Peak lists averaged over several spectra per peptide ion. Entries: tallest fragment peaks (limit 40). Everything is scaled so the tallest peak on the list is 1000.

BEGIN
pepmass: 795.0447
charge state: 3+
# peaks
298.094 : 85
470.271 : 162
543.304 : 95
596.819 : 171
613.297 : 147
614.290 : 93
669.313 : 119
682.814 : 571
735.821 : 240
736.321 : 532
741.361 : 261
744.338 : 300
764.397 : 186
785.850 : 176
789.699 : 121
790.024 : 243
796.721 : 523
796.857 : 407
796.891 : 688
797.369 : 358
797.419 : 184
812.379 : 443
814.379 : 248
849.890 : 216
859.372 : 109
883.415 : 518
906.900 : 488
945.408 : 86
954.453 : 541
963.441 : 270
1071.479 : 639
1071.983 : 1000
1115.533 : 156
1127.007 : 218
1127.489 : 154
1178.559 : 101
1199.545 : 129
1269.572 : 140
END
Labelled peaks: y8 812.379, y9 883.415, y10 954.453, y15^2 735.821, y18^2 906.900, y19^2 963.441, y21^2 1071.479, b7 814.379, b10 1115.533, y21^2 13C 1071.983
Top candidate: LQSELDQVAMANEAAAGAHEAEK, 0.99
Matched intensity: 41% | Bonds covered: 9 of 22 | Order taken from the database: L1-Q2, S3-E4, D6-Q7, A9-M10, A11-E13, A16-K23

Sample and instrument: Sample species: Zea mays. Fragmentation: CID.